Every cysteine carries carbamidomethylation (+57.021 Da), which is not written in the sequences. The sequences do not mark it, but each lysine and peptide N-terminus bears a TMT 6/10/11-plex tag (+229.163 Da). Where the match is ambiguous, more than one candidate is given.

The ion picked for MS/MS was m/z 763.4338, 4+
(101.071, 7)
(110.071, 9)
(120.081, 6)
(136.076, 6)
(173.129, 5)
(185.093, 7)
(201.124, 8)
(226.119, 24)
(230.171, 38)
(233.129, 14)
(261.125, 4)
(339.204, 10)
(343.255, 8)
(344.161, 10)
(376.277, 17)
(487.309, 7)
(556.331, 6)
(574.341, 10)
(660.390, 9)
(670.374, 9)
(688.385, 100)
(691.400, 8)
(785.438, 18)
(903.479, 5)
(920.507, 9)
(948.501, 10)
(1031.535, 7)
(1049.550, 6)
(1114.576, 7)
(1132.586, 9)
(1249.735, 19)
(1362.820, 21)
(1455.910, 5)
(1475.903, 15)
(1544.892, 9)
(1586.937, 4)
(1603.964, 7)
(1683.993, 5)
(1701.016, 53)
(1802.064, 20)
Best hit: LSGSNPYTTVTPQIINSKWEK
ID confidence: 99%
Modified residues: only the fixed ones
Theoretical neutral mass: 3049.7057 Da
Error: +0.1 ppm
Cleavages seen: 15 of 20
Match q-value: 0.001
Protein: Alpha-actinin-4 (ACTN4, O43707)
Residues: 605-625
Taxon: Homo sapiens
Neutral mass: 3049.706 Da
Order not fixed by the main ion series: S2-G3, T9-V10, N16-K18, W19-E20
Peak labels: [(376.277, "y1"), (691.400, "y3"), (1249.735, "y6"), (1362.820, "y7"), (1475.903, "y8"), (1603.964, "y9"), (1701.016, "y10"), (1802.064, "y11"), (343.255, "b1"), (487.309, "b3"), (574.341, "b4"), (688.385, "b5"), (785.438, "b6"), (948.501, "b7"), (1049.550, "b8"), (1586.937, "y9-NH3"), (1683.993, "y10-NH3"), (556.331, "b4-H2O"), (670.374, "b5-H2O"), (1031.535, "b8-H2O"), (1132.586, "b9-H2O"), (660.390, "a5"), (920.507, "a7"), (173.129, "TV-CO internal"), (201.124, "TV internal"), (226.119, "PQ internal"), (233.129, "PY-CO internal"), (261.125, "PY internal"), (339.204, "PQI internal"), (101.071, "Q immonium"), (136.076, "Y immonium"), (230.171, "tag ion")]

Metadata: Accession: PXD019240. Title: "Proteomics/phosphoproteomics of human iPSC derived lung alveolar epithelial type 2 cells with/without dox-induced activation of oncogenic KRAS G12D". The sample originates from Homo sapiens. Experimental condition: strain: iPSC line with NKX2-1 GFP and SFTPC tdTomato reporters; material: iPSC-derived alveolar epithelial type 2 cells; genotype: doxycycline-inducible KRAS G12D in AAVS1; extract: whole proteome; tmt mix: doxycycline vs vehicle. Protein digestion was performed with trypsin. Source instrument: Q Exactive HF-X. Processing: isotope clusters collapsed and converted to charge 1; other peaks left as measured.